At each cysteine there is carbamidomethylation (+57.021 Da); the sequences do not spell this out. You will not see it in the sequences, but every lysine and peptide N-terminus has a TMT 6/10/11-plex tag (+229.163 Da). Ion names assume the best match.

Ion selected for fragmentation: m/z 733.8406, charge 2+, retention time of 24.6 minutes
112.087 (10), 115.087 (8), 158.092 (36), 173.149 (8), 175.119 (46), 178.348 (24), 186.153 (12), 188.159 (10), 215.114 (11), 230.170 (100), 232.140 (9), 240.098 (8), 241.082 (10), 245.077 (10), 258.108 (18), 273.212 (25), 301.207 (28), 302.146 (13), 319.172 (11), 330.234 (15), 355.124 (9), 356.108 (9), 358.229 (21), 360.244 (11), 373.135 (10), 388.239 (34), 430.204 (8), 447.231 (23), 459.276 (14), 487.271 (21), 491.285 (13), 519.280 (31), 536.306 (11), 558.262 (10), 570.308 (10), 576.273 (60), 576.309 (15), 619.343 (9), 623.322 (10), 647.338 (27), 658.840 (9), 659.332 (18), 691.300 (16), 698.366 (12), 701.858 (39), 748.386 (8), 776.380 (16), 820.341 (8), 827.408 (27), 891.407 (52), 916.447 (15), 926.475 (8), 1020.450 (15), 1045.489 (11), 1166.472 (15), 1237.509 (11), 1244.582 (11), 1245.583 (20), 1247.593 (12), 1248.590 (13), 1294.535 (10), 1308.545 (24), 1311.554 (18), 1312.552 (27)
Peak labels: y1+ +R (175.119) | y2+ +G (232.140) | y3+ +S (319.172) | y4+ +Q (447.231) | y5+ +E (576.273) | y6+ +D (691.300) | y7+ +E (820.341) | y10+ +SMQ (1166.472) | b1+ +A (301.207) | b2+ +S (388.239) | b3+ +M (519.280) | b4+ +Q (647.338) | b5+ +E (776.380) | b6+ +D (891.407) | b7+ +E (1020.450) | y1-NH3+ (158.092) | y2-NH3+ (215.114) | y3-NH3+ (302.146) | y4-NH3+ (430.204) | y5-H2O+ (558.262) | a1+ (273.212) | a2+ (360.244) | a3+ (491.285) | a4+ (619.343) | a5+ (748.386) | internal-QE-H2O (240.098) | internal-ED (245.077) | internal-QE (258.108) | internal-QED-H2O (355.124) | internal-QED (373.135) | immonium R-NH3 (112.087) | intact tag (230.170)
Possible sequences:
  ASMQEDEQSGR (confidence 99%)
Theoretical neutral mass: 1465.6670 Da
Precursor error: -0.2 ppm
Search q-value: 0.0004
Precursor neutral mass: 1465.667 Da
Residues the ladder does not order: none

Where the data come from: The study covers Homo sapiens and Mus musculus. Conditions of this sample: material: patient-derived xenograft tumor; clinical group: ER-positive breast cancer; fraction: 05. Proteolysis was carried out with trypsin. Fragmentation: HCD; instrument: LTQ Orbitrap.